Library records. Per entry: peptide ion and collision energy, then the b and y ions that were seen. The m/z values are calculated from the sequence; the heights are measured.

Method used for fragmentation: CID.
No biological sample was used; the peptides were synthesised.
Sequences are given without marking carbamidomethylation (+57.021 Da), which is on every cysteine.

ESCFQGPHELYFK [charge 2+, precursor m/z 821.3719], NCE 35
294.18 139 y2
377.11 75 b3
457.24 191 y3
467.25 3 y7++
472.19 3 b8++
524.18 40 b4
536.71 8 b9++
570.33 237 y4
593.25 13 b10++
633.32 95 y10++
652.24 84 b5
699.37 153 y5
709.26 51 b6
713.33 390 y11++
748.32 54 b12++
756.85 320 y12++
806.31 11 b7
836.43 43 y6
933.48 299 y7
943.37 73 b8
990.50 999 y8
1072.42 166 b9
1118.56 159 y9
1185.50 188 b10
1265.63 166 y10
1348.56 170 b11
1425.66 8 y11
1495.63 134 b12
1512.69 3 y12

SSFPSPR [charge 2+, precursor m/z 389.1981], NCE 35
175.07 137 b2
175.12 137 y1
228.63 29 y4++
272.17 21 y2
302.17 682 y5++
322.14 178 b3
345.68 37 y6++
359.20 49 y3
419.19 20 b4
456.26 999 y4
506.22 11 b5
603.28 205 b6
603.32 205 y5
690.36 4 y6

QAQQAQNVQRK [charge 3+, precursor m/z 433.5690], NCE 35
147.11 5 y1
200.10 12 b2
216.14 20 y3++
265.67 12 y4++
303.21 5 y2
322.70 71 y5++
328.16 20 b3
386.72 245 y6++
422.24 999 y7++
431.27 6 y3
486.27 504 y8++
527.26 12 b5
530.34 5 y4
550.30 107 y9++
576.80 5 b10++
585.82 25 y10++
644.38 6 y5
769.36 2 b7
772.44 3 y6

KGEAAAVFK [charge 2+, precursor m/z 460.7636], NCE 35
147.11 74 y1
186.12 18 b2
229.12 6 b5++
264.64 1 b6++
268.17 5 y5++
294.18 141 y2
314.18 4 b7++
315.17 20 b3
368.21 11 y7++
386.20 27 b4
393.25 37 y3
396.72 12 y8++
464.29 13 y4
528.28 38 b6
535.32 42 y5
606.36 105 y6
627.35 228 b7
735.40 110 y7
774.41 287 b8
792.43 999 y8

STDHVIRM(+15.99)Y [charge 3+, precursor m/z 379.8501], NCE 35
182.08 29 y1
189.09 97 b2
221.09 9 b4++
243.11 41 y3++
270.62 20 b5++
299.65 10 y4++
304.11 21 b3
327.17 8 b6++
329.12 9 y2
349.19 63 y5++
405.22 14 b7++
417.72 39 y6++
441.17 30 b4
475.23 999 y7++
478.73 62 b8++
485.22 66 y3
525.76 222 y8++
540.24 13 b5
598.30 52 y4
653.33 1 b6
697.37 20 y5
834.43 1 y6

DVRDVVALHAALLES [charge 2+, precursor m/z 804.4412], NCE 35
235.09 2 y2
348.18 8 y3
371.20 10 b3
378.21 1 b7++
427.24 14 y8++
434.75 2 b8++
461.26 8 y4
486.23 26 b4
503.28 120 b9++
512.30 6 y10++
532.30 16 y5
538.80 255 b10++
574.31 767 b11++
585.30 30 b5
603.33 19 y6
619.34 12 y12++
630.86 869 b12++
684.37 83 b6
687.40 311 b13++
697.39 13 y13++
740.39 127 y7
746.93 305 y14++
751.92 999 b14++
755.40 74 b7
853.48 32 y8
868.49 240 b8
924.51 38 y9
1005.55 150 b9
1023.58 14 y10
1076.58 94 b10
1122.65 16 y11
1147.62 57 b11
1237.68 6 y12
1260.71 20 b12
1373.79 7 b13
1393.78 1 y13

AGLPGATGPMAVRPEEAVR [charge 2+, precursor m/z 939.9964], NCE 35
274.19 11 y2
339.20 13 b4
345.22 231 y3
396.22 36 b5
467.26 35 b6
474.27 393 y4
513.79 38 y9++
568.31 33 b7
579.31 15 y10++
590.32 3 b13++
603.31 13 y5
625.33 12 b8
627.83 129 y11++
656.35 186 y12++
700.36 606 y6
703.37 10 b15++
706.87 126 y13++
722.38 14 b9
742.39 87 y14++
770.90 35 y15++
803.41 69 b17++
819.43 999 y16++
852.94 31 b18++
853.42 50 b10
856.46 43 y7
875.97 254 y17++
904.48 74 y18++
924.46 45 b11
955.53 45 y8
1023.53 28 b12
1026.57 35 y9
1157.61 11 y10
1179.63 367 b13
1254.66 45 y11
1276.68 45 b14
1311.68 49 y12
1405.73 436 b15
1412.73 22 y13
1483.77 11 y14
1534.77 325 b16
1540.79 11 y15
1605.81 40 b17
1637.84 8 y16
1704.87 262 b18

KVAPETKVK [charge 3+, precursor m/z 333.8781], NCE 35
147.11 75 y1
150.11 1 b3++
228.17 38 b2
238.17 999 y4++
246.18 50 y2
263.16 17 b5++
299.21 41 b3
302.69 2 y5++
351.21 146 y6++
374.28 44 y3
377.73 71 b7++
386.73 121 y7++
396.26 76 b4
427.26 82 b8++
436.27 197 y8++
475.32 97 y4
525.30 227 b5
604.37 8 y5
626.35 3 b6
701.42 23 y6
754.45 4 b7